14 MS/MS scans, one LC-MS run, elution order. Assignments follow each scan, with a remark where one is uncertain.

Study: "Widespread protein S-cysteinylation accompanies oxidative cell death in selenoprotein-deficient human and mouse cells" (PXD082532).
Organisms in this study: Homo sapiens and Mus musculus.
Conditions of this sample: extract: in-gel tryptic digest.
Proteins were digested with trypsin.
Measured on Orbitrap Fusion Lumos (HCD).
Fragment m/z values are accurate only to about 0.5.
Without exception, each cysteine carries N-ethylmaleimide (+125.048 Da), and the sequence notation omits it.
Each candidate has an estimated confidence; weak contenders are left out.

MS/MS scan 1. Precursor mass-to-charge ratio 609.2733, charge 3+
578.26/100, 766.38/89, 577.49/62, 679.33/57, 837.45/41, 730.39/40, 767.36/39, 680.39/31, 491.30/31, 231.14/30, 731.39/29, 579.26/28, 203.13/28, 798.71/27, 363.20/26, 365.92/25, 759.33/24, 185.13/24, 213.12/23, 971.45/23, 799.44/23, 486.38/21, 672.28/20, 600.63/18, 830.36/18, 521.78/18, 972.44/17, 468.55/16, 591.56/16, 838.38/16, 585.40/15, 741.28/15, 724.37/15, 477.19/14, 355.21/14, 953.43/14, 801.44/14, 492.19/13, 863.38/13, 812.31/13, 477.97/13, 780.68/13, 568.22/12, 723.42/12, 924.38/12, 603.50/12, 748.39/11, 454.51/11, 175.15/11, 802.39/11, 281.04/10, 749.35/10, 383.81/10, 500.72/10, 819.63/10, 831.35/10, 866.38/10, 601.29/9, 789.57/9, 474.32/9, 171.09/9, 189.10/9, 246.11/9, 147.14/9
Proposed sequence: [Acetyl]-STPKEDDSSASTSQSTR, probability 75%; alternatively STPK[Acetyl]EDDSSASTSQSTR, probability 15%
Peak assignments (top candidate): 578.26 -> y5+ | 766.38 -> y7+ | 679.33 -> y6+ | 837.45 -> y8+ | 767.36 -> y7+ isotope | 680.39 -> y6+ isotope | 491.30 -> y4+ | 231.14 -> b2+ | 579.26 -> y5+ isotope | 203.13 -> a2+ | 798.71 -> y15++ | 363.20 -> y3+ | 213.12 -> b2-H2O+ | 971.45 -> b9-H2O+ | 486.38 -> b9-H2O++ | 672.28 -> a6+ | 521.78 -> b10-H2O++ | 972.44 -> b9-H2O+ isotope | 838.38 -> y8+ isotope | 492.19 -> y4+ isotope | 568.22 -> b5-NH3+ | 723.42 -> b14-H2O++ | 924.38 -> y9+ | 603.50 -> p-H2O+++ | 748.39 -> y7-H2O+ | 175.15 -> y1+ | 383.81 -> y7++ | 246.11 -> y4++

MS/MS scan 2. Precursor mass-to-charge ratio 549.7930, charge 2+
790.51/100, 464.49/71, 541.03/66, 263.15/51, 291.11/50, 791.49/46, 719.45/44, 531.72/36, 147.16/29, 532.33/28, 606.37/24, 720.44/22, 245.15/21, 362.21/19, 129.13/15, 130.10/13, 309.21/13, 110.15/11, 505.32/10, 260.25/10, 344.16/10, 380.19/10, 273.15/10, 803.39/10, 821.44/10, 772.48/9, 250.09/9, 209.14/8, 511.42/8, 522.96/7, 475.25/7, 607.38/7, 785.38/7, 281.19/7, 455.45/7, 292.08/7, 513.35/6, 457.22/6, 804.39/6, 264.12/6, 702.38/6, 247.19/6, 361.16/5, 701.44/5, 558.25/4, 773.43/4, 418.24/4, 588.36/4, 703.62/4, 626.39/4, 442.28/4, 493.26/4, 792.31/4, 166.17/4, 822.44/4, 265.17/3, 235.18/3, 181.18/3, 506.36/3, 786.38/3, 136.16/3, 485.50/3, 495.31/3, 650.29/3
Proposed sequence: [Acetyl]-EHALTSGTIK, probability 65%; alternatively another sequence or form, probability 35%
Peak assignments: 790.51 -> y8+ | 464.49 -> y9++ | 541.03 -> p-H2O++ | 291.11 -> b2-H2O+ | 791.49 -> y8+ isotope | 719.45 -> y7+ | 147.16 -> y1+ | 606.37 -> y6+ | 720.44 -> y7+ isotope | 362.21 -> b3-H2O+ | 129.13 -> y1-H2O+ | 309.21 -> b2+ | 110.15 -> H immonium | 505.32 -> y5+ | 260.25 -> y2+ | 344.16 -> y3-NH3+ | 380.19 -> b3+ | 821.44 -> b8-H2O+ | 772.48 -> y8-H2O+ | 475.25 -> b4-H2O+ | 607.38 -> y6+ isotope | 281.19 -> a2+ | 702.38 -> y7-NH3+ | 701.44 -> y7-H2O+ | 418.24 -> y4+ | 588.36 -> y6-H2O+ | 493.26 -> b4+ | 822.44 -> b8-H2O+ isotope | 506.36 -> y5+ isotope

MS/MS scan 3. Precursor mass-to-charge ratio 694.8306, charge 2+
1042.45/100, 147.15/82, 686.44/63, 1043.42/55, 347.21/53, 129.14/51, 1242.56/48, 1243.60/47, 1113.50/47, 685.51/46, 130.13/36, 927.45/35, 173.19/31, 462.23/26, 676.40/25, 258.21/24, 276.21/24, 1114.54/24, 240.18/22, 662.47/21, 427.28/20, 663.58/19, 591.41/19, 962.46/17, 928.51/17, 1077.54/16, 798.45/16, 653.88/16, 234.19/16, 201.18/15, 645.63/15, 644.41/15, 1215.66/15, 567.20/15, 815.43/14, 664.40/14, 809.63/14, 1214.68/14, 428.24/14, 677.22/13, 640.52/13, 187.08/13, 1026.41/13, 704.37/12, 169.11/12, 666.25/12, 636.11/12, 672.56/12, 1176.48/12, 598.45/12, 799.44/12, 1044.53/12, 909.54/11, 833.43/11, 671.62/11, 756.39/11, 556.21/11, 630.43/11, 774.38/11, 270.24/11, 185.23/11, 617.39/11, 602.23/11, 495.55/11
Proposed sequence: [Acetyl]-RLDEELEDAEK, probability 60%; alternatively another sequence or form, probability 40%
Peak assignments: 1042.45 -> b8+ | 147.15 -> y1+ | 1043.42 -> b8+ isotope | 347.21 -> y3+ | 129.14 -> y1-H2O+ | 1242.56 -> b10+ | 1243.60 -> b10+ isotope | 1113.50 -> b9+ | 927.45 -> b7+ | 462.23 -> y4+ | 258.21 -> y2-H2O+ | 276.21 -> y2+ | 1114.54 -> b9+ isotope | 427.28 -> b3+ | 591.41 -> y5+ | 962.46 -> y8+ | 928.51 -> b7+ isotope | 1077.54 -> y9+ | 798.45 -> b6+ | 815.43 -> y7-H2O+ | 704.37 -> y6+ | 909.54 -> b7-H2O+ | 833.43 -> y7+ | 556.21 -> b4+

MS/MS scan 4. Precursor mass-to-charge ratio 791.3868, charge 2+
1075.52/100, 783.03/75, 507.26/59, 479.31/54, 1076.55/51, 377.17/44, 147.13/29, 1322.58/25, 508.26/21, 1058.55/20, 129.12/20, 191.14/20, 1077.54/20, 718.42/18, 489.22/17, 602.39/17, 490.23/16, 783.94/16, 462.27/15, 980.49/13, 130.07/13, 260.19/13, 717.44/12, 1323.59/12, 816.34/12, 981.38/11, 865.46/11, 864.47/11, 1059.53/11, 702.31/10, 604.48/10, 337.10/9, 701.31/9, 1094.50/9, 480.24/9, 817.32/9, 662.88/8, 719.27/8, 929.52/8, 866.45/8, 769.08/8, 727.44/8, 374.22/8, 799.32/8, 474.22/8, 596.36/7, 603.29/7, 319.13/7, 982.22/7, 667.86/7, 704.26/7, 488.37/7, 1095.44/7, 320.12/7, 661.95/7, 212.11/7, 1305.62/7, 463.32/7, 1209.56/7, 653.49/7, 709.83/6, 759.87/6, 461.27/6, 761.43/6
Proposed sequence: KGEGLPNFDNNNIK with a sodium ion in place of a proton (+21.982 Da); the site is not settled, probability 90%
Peak assignments: 1075.52 -> y9+ | 507.26 -> b5+ | 479.31 -> a5+ | 1076.55 -> y9+ isotope | 377.17 -> b4-NH3+ | 147.13 -> y1+ | 1322.58 -> b12+ | 508.26 -> b5+ isotope | 1058.55 -> y9-NH3+ | 129.12 -> y1-H2O+ | 489.22 -> b5-H2O+ | 602.39 -> y5+ | 980.49 -> b9+ | 260.19 -> y2+ | 717.44 -> y6+ | 1323.59 -> b12+ isotope | 865.46 -> b8+ | 864.47 -> y7+ | 1059.53 -> y9-NH3+ isotope | 337.10 -> b3+ | 701.31 -> b7-NH3+ | 1094.50 -> b10+ | 866.45 -> b8+ isotope | 727.44 -> y13++ | 374.22 -> y3+ | 603.29 -> y5+ isotope | 319.13 -> b3-H2O+ | 488.37 -> y4+ | 1095.44 -> b10+ isotope | 661.95 -> b12++ | 1305.62 -> b12-NH3+

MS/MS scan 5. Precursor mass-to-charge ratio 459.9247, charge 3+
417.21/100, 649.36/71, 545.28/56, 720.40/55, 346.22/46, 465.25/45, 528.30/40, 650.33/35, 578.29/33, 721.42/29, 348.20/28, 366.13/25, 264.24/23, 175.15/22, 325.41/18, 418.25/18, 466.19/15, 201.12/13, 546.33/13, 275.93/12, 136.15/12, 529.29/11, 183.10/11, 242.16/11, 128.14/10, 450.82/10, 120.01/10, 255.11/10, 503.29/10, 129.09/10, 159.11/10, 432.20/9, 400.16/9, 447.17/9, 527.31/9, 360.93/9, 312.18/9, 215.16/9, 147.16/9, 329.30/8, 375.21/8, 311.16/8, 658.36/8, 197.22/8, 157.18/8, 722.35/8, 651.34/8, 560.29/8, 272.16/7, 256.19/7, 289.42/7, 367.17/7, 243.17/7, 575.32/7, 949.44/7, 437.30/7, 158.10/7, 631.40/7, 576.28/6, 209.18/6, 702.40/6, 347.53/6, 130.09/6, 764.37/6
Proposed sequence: [Acetyl]-VSHVLAALQAGNR, probability 85%; alternatively another sequence or form, probability 15%
Peak assignments: 417.21 -> y4+ | 649.36 -> b6+ | 545.28 -> y5+ | 720.40 -> b7+ | 346.22 -> y3+ | 465.25 -> b4+ | 528.30 -> y5-NH3+ | 650.33 -> b6+ isotope | 578.29 -> b5+ | 721.42 -> b7+ isotope | 348.20 -> b3-H2O+ | 366.13 -> b3+ | 175.15 -> y1+ | 325.41 -> b6++ | 418.25 -> y4+ isotope | 466.19 -> b4+ isotope | 201.12 -> a2+ | 546.33 -> y5+ isotope | 529.29 -> y5-NH3+ isotope | 400.16 -> y4-NH3+ | 447.17 -> b4-H2O+ | 527.31 -> y5-H2O+ | 360.93 -> b7++ | 658.36 -> y6+ | 157.18 -> y1-H2O+ | 560.29 -> b5-H2O+ | 272.16 -> y2-NH3+ | 367.17 -> b3+ isotope | 575.32 -> y11++ | 437.30 -> a4+ | 631.40 -> b6-H2O+ | 209.18 -> y4++ | 702.40 -> b7-H2O+

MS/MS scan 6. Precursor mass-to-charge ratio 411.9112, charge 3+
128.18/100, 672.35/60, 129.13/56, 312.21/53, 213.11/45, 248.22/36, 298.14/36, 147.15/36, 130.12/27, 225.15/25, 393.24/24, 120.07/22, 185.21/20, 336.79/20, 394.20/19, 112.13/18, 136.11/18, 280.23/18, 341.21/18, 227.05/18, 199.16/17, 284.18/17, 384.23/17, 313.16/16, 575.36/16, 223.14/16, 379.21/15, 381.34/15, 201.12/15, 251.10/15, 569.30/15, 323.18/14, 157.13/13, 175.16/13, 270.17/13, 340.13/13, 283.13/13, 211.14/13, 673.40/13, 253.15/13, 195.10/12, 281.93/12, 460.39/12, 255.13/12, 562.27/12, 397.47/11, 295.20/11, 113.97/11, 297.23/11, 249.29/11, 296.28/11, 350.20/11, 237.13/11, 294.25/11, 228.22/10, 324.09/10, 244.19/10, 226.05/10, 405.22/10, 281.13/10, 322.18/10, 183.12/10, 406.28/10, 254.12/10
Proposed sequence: [Acetyl]-LGVLHPDVITK, probability 85%; alternatively another sequence or form, probability 15%
Peak assignments: 128.18 -> a1+ | 672.35 -> y6+ | 312.21 -> b3+ | 213.11 -> b2+ | 248.22 -> y2+ | 147.15 -> y1+ | 336.79 -> y6++ | 284.18 -> a3+ | 575.36 -> y5+ | 673.40 -> y6+ isotope | 195.10 -> b2-H2O+ | 281.93 -> b5++ | 460.39 -> y4+ | 562.27 -> b5+ | 405.22 -> y7++

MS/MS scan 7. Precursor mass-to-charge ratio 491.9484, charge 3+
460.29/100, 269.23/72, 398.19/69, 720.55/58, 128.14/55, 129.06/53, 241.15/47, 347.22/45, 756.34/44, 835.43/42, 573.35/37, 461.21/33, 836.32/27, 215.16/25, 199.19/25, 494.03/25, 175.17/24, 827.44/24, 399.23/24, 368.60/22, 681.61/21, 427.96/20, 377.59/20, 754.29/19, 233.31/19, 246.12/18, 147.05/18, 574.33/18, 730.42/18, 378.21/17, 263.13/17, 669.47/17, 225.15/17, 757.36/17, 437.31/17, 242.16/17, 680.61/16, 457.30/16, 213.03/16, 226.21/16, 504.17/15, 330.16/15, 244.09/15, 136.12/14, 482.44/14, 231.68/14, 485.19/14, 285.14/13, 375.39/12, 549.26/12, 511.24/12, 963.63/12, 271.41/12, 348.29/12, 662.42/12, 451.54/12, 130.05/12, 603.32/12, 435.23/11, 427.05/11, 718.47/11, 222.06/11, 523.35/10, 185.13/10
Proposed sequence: [Delta:H(2)C(2)]-IEEIKDFLLTAR, probability 85%; alternatively another sequence or form, probability 15%
Peak assignments: 460.29 -> y4+ | 269.23 -> b2+ | 398.19 -> b3+ | 720.55 -> y6+ | 241.15 -> a2+ | 347.22 -> y3+ | 835.43 -> y7+ | 573.35 -> y5+ | 461.21 -> y4+ isotope | 836.32 -> y7+ isotope | 175.17 -> y1+ | 399.23 -> b3+ isotope | 246.12 -> y2+ | 574.33 -> y5+ isotope | 330.16 -> y3-NH3+ | 482.44 -> y8++ | 511.24 -> b4+ | 963.63 -> y8+ | 451.54 -> b7++ | 603.32 -> y10++

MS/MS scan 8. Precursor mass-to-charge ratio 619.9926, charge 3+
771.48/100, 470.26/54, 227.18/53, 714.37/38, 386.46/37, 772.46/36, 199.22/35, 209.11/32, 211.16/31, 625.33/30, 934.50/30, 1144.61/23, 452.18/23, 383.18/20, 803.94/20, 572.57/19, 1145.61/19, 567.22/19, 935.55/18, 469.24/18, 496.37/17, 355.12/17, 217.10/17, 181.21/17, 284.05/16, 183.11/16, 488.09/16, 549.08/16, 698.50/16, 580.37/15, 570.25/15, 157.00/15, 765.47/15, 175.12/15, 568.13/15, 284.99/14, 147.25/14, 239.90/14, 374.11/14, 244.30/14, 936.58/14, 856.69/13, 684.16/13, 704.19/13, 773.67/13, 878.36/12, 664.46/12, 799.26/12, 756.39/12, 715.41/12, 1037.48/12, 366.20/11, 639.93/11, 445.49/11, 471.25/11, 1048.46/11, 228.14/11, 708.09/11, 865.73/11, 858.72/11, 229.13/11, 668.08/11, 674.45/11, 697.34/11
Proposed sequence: [Acetyl]-LAQDPFPLYPGEVLEK, probability 90%
Peak assignments: 771.48 -> y7+ | 470.26 -> b4+ | 227.18 -> b2+ | 714.37 -> b6+ | 386.46 -> y7++ | 772.46 -> y7+ isotope | 199.22 -> a2+ | 209.11 -> b2-H2O+ | 934.50 -> y8+ | 1144.61 -> y10+ | 1145.61 -> y10+ isotope | 567.22 -> b5+ | 935.55 -> y8+ isotope | 147.25 -> y1+ | 856.69 -> b15++ | 715.41 -> b6+ isotope | 471.25 -> b4+ isotope | 674.45 -> y6+ | 697.34 -> b6-NH3+

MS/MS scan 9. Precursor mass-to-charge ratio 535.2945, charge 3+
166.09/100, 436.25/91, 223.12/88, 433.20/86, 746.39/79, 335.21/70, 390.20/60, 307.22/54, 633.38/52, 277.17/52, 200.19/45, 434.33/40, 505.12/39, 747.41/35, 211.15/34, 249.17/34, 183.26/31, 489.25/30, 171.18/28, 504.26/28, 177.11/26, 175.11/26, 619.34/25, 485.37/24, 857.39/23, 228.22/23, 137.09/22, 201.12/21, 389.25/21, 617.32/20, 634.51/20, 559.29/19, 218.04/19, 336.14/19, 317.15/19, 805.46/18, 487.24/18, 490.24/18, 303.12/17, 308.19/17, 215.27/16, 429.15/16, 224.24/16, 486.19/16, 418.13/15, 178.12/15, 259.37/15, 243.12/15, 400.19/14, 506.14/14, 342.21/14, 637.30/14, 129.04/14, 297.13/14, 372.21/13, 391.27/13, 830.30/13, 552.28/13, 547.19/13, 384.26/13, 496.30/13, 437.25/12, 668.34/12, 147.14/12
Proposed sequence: [Acetyl]-AYIVQLQIEDLTR, probability 85%; alternatively another sequence or form, probability 15%
Peak assignments: 746.39 -> y6+ | 390.20 -> b3+ | 633.38 -> y5+ | 277.17 -> b2+ | 747.41 -> y6+ isotope | 249.17 -> a2+ | 489.25 -> b4+ | 504.26 -> y4+ | 175.11 -> y1+ | 389.25 -> y3+ | 617.32 -> b5+ | 634.51 -> y5+ isotope | 317.15 -> y5++ | 487.24 -> y4-NH3+ | 372.21 -> b3-H2O+ or y3-NH3+ | 391.27 -> b3+ isotope

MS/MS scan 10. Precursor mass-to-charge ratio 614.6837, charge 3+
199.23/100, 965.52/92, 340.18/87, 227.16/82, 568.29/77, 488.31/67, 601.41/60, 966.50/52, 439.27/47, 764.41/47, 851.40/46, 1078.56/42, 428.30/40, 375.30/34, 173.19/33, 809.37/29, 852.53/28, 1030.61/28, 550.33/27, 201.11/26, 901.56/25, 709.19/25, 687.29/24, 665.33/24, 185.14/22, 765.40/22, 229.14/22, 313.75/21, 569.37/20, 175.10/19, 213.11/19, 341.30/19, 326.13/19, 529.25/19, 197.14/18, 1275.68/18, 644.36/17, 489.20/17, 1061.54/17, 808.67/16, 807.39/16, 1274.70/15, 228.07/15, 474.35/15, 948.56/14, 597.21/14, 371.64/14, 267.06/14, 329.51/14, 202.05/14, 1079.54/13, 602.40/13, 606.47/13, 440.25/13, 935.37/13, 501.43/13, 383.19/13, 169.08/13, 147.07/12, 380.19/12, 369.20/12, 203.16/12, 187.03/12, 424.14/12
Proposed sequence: [Acetyl]-ALLVEPVINSYLLAER, probability 85%; alternatively another sequence or form, probability 15%
Peak assignments: 199.23 -> a2+ | 965.52 -> y8+ | 340.18 -> b3+ | 227.16 -> b2+ | 568.29 -> b5+ | 488.31 -> y4+ | 601.41 -> y5+ | 966.50 -> y8+ isotope | 439.27 -> b4+ or b8++ | 764.41 -> y6+ or b7+ | 851.40 -> y7+ | 1078.56 -> y9+ or b10+ | 375.30 -> y3+ | 852.53 -> y7+ isotope | 550.33 -> b5-H2O+ | 665.33 -> b6+ | 569.37 -> b5+ isotope | 175.10 -> y1+ | 489.20 -> y4+ isotope | 1061.54 -> y9-NH3+ or b10-NH3+ | 808.67 -> y14++ | 1274.70 -> y11+ | 474.35 -> y8-H2O++ | 602.40 -> y5+ isotope

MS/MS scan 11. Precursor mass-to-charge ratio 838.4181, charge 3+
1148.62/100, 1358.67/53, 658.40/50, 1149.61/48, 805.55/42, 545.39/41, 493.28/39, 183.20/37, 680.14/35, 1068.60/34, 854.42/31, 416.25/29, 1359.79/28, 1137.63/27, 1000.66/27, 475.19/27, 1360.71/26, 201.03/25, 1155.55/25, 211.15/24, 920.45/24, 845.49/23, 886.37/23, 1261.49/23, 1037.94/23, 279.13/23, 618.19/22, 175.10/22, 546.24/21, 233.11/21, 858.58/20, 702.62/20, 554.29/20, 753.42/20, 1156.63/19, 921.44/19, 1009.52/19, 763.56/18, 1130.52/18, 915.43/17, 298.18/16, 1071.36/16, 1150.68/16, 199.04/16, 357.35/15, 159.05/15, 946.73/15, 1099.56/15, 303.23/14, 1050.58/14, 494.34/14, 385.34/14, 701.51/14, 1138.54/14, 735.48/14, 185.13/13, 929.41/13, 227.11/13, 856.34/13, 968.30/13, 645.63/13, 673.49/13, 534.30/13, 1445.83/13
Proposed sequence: [Acetyl]-VHLTPYTVDSPICDFLELQR, probability 80%; alternatively another sequence or form, probability 20%
Peak assignments: 1148.62 -> y8+ | 1358.67 -> y10+ | 658.40 -> y5+ | 1149.61 -> y8+ isotope | 805.55 -> y6+ | 545.39 -> y4+ | 493.28 -> b4+ | 680.14 -> y10++ | 1068.60 -> b9+ | 854.42 -> b7+ | 416.25 -> y3+ | 1359.79 -> y10+ isotope | 475.19 -> b4-H2O+ | 1155.55 -> b10+ | 920.45 -> y7+ | 1261.49 -> y9+ | 279.13 -> b2+ | 175.10 -> y1+ | 753.42 -> b6+ | 1156.63 -> b10+ isotope | 1130.52 -> y8-H2O+ | 303.23 -> y2+ | 1050.58 -> b9-H2O+ | 494.34 -> b4+ isotope | 735.48 -> b6-H2O+ | 1445.83 -> y11+

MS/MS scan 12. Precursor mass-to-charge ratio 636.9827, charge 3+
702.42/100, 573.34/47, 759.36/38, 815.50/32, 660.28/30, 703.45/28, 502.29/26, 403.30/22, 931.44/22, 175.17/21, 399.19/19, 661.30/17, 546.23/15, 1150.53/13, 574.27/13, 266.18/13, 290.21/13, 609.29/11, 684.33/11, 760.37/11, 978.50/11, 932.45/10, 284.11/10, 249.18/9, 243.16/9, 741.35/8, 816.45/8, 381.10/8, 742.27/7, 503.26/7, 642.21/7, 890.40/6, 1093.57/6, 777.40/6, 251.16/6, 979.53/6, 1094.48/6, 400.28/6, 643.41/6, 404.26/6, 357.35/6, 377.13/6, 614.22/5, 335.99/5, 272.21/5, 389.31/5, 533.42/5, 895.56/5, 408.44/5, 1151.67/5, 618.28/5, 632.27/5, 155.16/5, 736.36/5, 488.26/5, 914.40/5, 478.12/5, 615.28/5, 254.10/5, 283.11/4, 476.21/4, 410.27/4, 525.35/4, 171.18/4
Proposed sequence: [Acetyl]-LQDFNVGDYIEAVLDR, probability 75%; alternatively another sequence or form, probability 25%
Peak assignments: 702.42 -> y6+ | 573.34 -> y5+ | 759.36 -> b6+ | 815.50 -> y7+ | 660.28 -> b5+ | 703.45 -> y6+ isotope | 502.29 -> y4+ | 403.30 -> y3+ | 931.44 -> b8+ | 175.17 -> y1+ | 399.19 -> b3+ | 661.30 -> b5+ isotope | 546.23 -> b4+ | 1150.53 -> y10+ | 574.27 -> y5+ isotope | 266.18 -> b2-H2O+ | 290.21 -> y2+ | 684.33 -> y6-H2O+ | 760.37 -> b6+ isotope | 978.50 -> y8+ | 932.45 -> b8+ isotope | 284.11 -> b2+ | 741.35 -> b6-H2O+ | 381.10 -> b3-H2O+ | 503.26 -> y4+ isotope | 642.21 -> b5-H2O+ | 1093.57 -> y9+ | 979.53 -> y8+ isotope | 400.28 -> b3+ isotope | 404.26 -> y3+ isotope | 272.21 -> y2-H2O+ | 1151.67 -> y10+ isotope | 632.27 -> a5+ | 914.40 -> b8-NH3+

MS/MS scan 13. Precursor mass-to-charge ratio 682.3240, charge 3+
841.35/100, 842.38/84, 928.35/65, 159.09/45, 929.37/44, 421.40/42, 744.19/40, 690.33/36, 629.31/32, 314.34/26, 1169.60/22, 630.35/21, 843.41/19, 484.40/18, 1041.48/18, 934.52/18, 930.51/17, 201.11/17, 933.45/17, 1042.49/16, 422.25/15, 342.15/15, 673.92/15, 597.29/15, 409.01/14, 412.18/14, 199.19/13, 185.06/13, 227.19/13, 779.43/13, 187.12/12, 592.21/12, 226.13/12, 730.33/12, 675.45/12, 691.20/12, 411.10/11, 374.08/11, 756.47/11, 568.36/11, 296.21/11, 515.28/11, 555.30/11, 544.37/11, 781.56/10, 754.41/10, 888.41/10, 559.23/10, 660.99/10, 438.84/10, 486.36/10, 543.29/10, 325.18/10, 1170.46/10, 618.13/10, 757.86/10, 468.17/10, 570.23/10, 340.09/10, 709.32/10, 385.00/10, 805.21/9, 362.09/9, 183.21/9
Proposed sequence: [Acetyl]-LWSNFWGALSPDGYYAR, probability 85%; alternatively another sequence or form, probability 15%
Peak assignments: 841.35 -> y7+ | 928.35 -> y8+ | 159.09 -> W immonium | 929.37 -> y8+ isotope | 421.40 -> y7++ | 744.19 -> y6+ | 690.33 -> b5+ | 629.31 -> y5+ | 1169.60 -> y11+ | 1041.48 -> y9+ | 933.45 -> b7+ | 342.15 -> b2+ | 691.20 -> b5+ isotope | 515.28 -> a4+ | 559.23 -> b9++ | 543.29 -> b4+ | 1170.46 -> y11+ isotope | 709.32 -> b12++

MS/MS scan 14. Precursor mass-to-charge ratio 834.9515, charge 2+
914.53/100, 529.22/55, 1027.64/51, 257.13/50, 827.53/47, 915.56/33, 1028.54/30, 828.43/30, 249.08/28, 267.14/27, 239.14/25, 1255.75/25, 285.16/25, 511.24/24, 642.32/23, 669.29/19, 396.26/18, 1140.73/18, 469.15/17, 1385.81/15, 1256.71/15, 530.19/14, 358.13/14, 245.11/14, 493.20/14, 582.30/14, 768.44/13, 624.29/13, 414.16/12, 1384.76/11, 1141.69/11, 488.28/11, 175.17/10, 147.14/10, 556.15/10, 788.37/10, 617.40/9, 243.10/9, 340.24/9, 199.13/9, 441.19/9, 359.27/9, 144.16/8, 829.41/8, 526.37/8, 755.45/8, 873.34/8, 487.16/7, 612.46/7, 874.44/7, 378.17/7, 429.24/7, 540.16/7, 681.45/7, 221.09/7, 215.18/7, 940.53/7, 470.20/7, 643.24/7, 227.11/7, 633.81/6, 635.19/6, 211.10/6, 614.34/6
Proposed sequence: [Acetyl]-ELEDLLSPLEELVK, probability 30%; alternatively another sequence or form, probability 70%
Peak assignments: 914.53 -> y8+ | 529.22 -> b4+ | 1027.64 -> y9+ | 257.13 -> a2+ | 827.53 -> y7+ | 915.56 -> y8+ isotope | 1028.54 -> y9+ isotope | 828.43 -> y7+ isotope | 267.14 -> b2-H2O+ | 1255.75 -> y11+ | 285.16 -> b2+ | 511.24 -> b4-H2O+ | 642.32 -> b5+ | 396.26 -> b3-H2O+ | 1140.73 -> y10+ | 1256.71 -> y11+ isotope | 530.19 -> b4+ isotope | 624.29 -> b5-H2O+ | 414.16 -> b3+ | 1384.76 -> y12+ | 1141.69 -> y10+ isotope | 488.28 -> y4+ | 147.14 -> y1+ | 617.40 -> y5+ | 359.27 -> y3+ | 144.16 -> a1+ | 755.45 -> b6+ | 643.24 -> b5+ isotope | 614.34 -> a5+